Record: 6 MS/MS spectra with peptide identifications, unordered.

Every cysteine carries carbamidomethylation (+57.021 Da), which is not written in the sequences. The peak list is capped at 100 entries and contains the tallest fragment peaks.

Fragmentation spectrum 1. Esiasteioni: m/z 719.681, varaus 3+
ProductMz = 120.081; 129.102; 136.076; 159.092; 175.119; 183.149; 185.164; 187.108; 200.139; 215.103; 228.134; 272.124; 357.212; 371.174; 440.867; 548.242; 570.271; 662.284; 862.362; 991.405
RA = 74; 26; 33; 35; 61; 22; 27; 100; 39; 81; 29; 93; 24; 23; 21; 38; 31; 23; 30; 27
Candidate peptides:
1. DVGLPLCQALVEAENGNSDR: probable, 90%
Marked peaks:
y1 +R	175.119
y5	548.242
y6 +N	662.284
y8 +AE	862.362
y9 +E	991.405
b2 +DV	215.103
b3 +G	272.124
a2	187.108
internal PLC	371.174
internal PLCQA	570.271

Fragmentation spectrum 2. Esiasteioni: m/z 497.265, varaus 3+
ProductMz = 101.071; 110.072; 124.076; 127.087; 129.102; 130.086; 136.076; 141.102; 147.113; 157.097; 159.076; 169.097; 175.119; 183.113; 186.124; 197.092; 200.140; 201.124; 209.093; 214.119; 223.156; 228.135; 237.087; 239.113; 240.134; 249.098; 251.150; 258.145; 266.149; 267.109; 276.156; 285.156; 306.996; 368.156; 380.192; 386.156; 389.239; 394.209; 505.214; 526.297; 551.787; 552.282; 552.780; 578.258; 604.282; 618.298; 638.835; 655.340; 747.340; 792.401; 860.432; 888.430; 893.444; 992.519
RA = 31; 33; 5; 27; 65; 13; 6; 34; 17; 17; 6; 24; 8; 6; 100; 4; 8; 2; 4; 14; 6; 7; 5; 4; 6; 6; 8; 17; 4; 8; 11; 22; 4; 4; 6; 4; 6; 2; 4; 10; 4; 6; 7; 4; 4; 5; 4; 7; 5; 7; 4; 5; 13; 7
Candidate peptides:
1. NVGVQVTHEHIEK: confident, 99%
Marked peaks:
y1 +K	147.113
y2 +E	276.156
y3 +I	389.239
y4 +H	526.297
y5 +E	655.340
y6 +H	792.401
y7 +T	893.444
y8 +V	992.519
y11²⁺ +GVQ	638.835
b2 +NV	214.119
y1-H2O	129.102
y1-NH3	130.086
y2-H2O	258.145
y9-H2O²⁺	551.787
y9-NH3²⁺	552.282
b2-NH3	197.092
a2	186.124
internal VG	157.097
internal VT-H2O	183.113
internal VQ-CO	200.140
internal VT	201.124
internal HI-CO	223.156
internal VQ	228.135
internal TH	239.113
internal HE-H2O	249.098
internal HI	251.150
internal HE	267.109
internal GVQ	285.156
internal THE	368.156
internal EHI	380.192
internal THEH	505.214
imm. Q	101.071
imm. H	110.072
y9-NH3²⁺ M+1	552.780

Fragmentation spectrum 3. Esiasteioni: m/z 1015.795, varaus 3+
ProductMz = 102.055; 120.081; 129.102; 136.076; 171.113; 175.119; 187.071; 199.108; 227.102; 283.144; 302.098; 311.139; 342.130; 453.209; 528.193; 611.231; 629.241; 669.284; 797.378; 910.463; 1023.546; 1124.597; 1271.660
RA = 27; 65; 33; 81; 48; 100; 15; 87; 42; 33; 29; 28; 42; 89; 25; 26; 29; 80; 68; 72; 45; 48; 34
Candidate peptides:
1. TPEDGEYFVEYDGGNTFTILKTDYDR: probable, 90%
Marked peaks:
y1 +R	175.119
y3 +YD	453.209
y5 +TD	669.284
y6 +K	797.378
y7 +L	910.463
y8 +I	1023.546
y9 +T	1124.597
y10 +F	1271.660
b2 +TP	199.108
b6	629.241
b6-H2O	611.231
a2	171.113
internal GE	187.071
internal PE	227.102
internal YF-CO	283.144
internal EDG	302.098
internal YF	311.139
internal PED	342.130
internal PEDGE	528.193
imm. E	102.055
imm. F	120.081
imm. Y	136.076

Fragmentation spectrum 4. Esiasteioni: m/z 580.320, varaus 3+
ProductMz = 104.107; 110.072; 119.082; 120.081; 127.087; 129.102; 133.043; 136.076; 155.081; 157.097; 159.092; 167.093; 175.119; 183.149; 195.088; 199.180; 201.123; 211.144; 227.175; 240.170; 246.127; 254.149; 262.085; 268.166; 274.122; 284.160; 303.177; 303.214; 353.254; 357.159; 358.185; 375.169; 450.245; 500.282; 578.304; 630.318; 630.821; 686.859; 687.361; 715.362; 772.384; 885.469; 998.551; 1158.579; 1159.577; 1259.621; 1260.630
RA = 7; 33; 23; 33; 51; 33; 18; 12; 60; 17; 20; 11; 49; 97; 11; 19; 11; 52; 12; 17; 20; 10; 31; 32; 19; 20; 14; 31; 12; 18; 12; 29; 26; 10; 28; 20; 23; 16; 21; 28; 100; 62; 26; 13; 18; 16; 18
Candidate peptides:
1. VGPLLTCLLGHQFQR: confident, 99%
Marked peaks:
y1 +R	175.119
y2 +Q	303.177
y3 +F	450.245
y4 +Q	578.304
y5 +H	715.362
y5²⁺	358.185
y6 +G	772.384
y7 +L	885.469
y8 +L	998.551
y9 +C	1158.579
y10 +T	1259.621
y10²⁺	630.318
y11²⁺ +L	686.859
b2 +VG	157.097
b3 +P	254.149
a2	129.102
internal GP-CO	127.087
internal GP	155.081
internal GH-CO	167.093
internal PL-CO	183.149
internal GH	195.088
internal LL-CO	199.180
internal PL	211.144
internal LL	227.175
internal CL-CO	246.127
internal TC	262.085
internal GPL	268.166
internal CL	274.122
internal LTC-H2O	357.159
internal LTC	375.169
imm. H	110.072
imm. F	120.081
imm. C(cam)	133.043
y10²⁺ M+1	630.821
y11²⁺ M+1	687.361
y9 M+1	1159.577
y10 M+1	1260.630

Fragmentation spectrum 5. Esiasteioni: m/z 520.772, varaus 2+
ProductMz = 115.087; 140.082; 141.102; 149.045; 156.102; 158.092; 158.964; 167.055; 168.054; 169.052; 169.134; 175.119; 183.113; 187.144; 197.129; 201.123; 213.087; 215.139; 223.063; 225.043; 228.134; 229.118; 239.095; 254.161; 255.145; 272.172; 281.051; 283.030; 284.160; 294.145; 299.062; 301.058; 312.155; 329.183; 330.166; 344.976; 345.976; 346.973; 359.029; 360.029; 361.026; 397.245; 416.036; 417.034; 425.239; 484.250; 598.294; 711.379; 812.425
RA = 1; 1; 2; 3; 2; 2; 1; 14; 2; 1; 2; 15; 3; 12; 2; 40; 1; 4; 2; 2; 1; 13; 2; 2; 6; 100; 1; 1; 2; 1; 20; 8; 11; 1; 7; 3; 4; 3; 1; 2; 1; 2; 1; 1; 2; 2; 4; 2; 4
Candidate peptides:
1. DLTLNPDPR: confident, 99%
Marked peaks:
y1 +R	175.119
y2 +P	272.172
y4 +PD	484.250
y5 +N	598.294
y6 +L	711.379
y7 +T	812.425
b2 +DL	229.118
b3 +T	330.166
y1-NH3	158.092
y2-H2O	254.161
y2-NH3	255.145
b3-H2O	312.155
b4-H2O	425.239
a2	201.123
internal LT-CO	187.144
internal LT-H2O	197.129
internal PD	213.087
internal LT	215.139
internal LN	228.134
internal TLN	329.183

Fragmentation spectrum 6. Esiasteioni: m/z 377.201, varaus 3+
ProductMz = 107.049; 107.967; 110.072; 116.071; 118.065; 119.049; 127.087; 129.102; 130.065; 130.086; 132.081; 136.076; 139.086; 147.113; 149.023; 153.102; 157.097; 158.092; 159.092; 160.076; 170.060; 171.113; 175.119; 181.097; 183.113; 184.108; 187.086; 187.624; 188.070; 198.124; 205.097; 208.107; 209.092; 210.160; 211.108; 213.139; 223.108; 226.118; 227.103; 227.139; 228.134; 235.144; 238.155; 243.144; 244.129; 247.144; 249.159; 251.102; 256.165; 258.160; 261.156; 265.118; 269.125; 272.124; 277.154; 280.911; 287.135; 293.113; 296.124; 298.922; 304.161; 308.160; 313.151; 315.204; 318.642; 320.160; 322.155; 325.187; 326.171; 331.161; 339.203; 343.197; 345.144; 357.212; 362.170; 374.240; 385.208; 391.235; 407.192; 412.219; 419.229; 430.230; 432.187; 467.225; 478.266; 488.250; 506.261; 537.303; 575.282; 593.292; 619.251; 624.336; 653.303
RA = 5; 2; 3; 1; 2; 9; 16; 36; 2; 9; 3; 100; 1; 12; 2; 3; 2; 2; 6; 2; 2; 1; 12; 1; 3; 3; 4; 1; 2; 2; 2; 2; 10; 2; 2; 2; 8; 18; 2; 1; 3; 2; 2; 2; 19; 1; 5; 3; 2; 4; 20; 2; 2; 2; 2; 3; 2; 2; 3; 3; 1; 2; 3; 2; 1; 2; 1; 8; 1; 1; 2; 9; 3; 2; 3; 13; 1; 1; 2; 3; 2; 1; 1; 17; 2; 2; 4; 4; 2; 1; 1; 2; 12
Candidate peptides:
1. DKVYSYLNK: confident, 99%
Marked peaks:
y1 +K	147.113
y2 +N	261.156
y3 +L	374.240
y3²⁺	187.624
y4 +Y	537.303
y5 +S	624.336
b2 +DK	244.129
b3 +V	343.197
b4 +Y	506.261
b5 +S	593.292
y1-H2O	129.102
y1-NH3	130.086
y2-H2O	243.144
y3-NH3	357.212
y5-NH3²⁺	304.161
b2-H2O	226.118
b2-NH3	227.103
b3-H2O	325.187
b3-NH3	326.171
b4-H2O	488.250
b5-H2O	575.282
a3	315.204
a4	478.266
internal YS-CO	223.108
internal LN	228.134
internal YL-CO	249.159
internal YS	251.102
internal YL	277.154
internal KVY	391.235
imm. Y	136.076

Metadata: The sample comes from Rattus norvegicus. Scent marks, urine or clitoral gland extracts diluted in 25 mM ammonium bicarbonate, in-solution trypsin digestion; nanoLC C18 (50 cm) 3-40% acetonitrile gradient, Q Exactive or Q Exactive HF, DDA top-10 HCD, label-free quantification. Digestion enzyme: trypsin.